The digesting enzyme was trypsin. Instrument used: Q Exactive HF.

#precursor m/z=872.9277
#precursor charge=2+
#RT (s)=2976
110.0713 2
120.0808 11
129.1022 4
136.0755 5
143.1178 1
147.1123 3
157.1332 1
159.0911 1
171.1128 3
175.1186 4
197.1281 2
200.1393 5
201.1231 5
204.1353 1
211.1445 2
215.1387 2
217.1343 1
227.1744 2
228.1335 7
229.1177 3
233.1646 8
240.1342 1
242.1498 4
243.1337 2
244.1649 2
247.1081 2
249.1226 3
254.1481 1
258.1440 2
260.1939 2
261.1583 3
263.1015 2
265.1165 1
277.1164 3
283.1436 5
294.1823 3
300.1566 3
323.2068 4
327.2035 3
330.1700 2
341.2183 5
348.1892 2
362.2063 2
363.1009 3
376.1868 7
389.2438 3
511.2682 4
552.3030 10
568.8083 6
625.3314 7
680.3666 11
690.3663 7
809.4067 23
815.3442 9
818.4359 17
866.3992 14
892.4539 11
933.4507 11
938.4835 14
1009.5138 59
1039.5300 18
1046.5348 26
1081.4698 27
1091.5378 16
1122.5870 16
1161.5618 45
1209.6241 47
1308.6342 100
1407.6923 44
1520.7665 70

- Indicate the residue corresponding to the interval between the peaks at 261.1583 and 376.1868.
  The gap amounts to 115.0285; the matching residue is aspartate (D) at residue mass 115.0269.

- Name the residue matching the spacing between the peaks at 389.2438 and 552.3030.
  Gap: 163.0592 | Match: tyrosine (Y) | Residue mass: 163.0633

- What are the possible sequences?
  #1 LFDC[Carbamidomethyl]SLSLEQYLEK - 99%

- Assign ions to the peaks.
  [(120.0808, "immonium F"), (129.1022, "y1-H2O"), (136.0755, "immonium Y"), (147.1123, "y1"), (233.1646, "a2"), (258.1440, "y2-H2O"), (261.1583, "b2"), (348.1892, "a3"), (376.1868, "b3"), (389.2438, "y3"), (552.3030, "y4"), (680.3666, "y5"), (809.4067, "y6"), (1009.5138, "y8"), (1122.5870, "y9"), (1209.6241, "y10")]

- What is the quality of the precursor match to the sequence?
  Expected m/z 872.9267; deviation +1.1 ppm.

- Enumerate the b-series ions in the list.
  b2 and b3.

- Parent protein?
  Solanesyl diphosphate synthase (PPAR00522_LOCUS5736, A0A7S0YGP5, Polytomella parva), residues 268 to 281.